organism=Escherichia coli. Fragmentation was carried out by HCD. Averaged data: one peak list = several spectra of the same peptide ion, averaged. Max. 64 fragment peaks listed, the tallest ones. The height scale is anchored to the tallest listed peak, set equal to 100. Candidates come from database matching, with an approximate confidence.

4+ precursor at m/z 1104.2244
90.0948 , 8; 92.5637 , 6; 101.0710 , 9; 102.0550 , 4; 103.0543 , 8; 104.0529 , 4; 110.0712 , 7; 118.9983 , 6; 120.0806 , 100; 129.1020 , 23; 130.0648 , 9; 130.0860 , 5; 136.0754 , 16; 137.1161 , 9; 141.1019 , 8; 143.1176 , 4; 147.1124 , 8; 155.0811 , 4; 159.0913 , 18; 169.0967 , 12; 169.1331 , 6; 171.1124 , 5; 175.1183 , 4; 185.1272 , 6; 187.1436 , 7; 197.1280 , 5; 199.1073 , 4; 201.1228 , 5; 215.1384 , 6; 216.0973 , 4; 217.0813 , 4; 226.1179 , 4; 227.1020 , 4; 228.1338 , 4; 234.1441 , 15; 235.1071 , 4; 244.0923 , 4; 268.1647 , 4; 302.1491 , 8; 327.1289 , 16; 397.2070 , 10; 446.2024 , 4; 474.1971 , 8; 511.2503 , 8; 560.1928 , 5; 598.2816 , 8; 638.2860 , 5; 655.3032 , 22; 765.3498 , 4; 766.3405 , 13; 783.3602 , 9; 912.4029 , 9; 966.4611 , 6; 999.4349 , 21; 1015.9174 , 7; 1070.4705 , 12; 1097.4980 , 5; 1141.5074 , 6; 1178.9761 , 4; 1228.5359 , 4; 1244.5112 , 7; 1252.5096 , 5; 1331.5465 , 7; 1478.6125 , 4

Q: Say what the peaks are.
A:
101.0710: immonium Q
102.0550: immonium E
104.0529: immonium M
110.0712: immonium H
120.0806: immonium F
129.1020: y1-H2O
130.0860: y1-NH3
136.0754: immonium Y
147.1124: y1
159.0913: immonium W
187.1436: TL-CO internal
197.1280: TL-H2O internal
199.1073: y3++
201.1228: TV internal
215.1384: TL internal
217.0813: SE internal
234.1441: y2
235.1071: FS internal
327.1289: PDN internal
397.2070: y3
474.1971: PDNF internal
511.2503: y4
598.2816: y5
638.2860: b6
655.3032: y6
765.3498: y7-H2O
766.3405: b7
783.3602: y7
912.4029: y8
966.4611: b9
999.4349: y9
1015.9174: b19++
1070.4705: y10
1097.4980: b10
1141.5074: y11
1178.9761: b22++
1228.5359: b11
1244.5112: y12
1252.5096: b23++
1331.5465: y13
1478.6125: y14

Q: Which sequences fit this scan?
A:
1. AKDGEHQTVMMGWTGDNGDPDNFFATLFSCAASEQGSNYSK, 99%

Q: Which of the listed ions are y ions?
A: y1, y2, y3, y4, y5, y6, y7, y8, y9, y10, y11, y12, y13 and y14.

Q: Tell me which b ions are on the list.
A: b6, b7, b9, b10, b11, b19, b22 and b23.

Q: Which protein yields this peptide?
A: Dipeptide-binding protein (dppA, P23847), residues 421 to 461.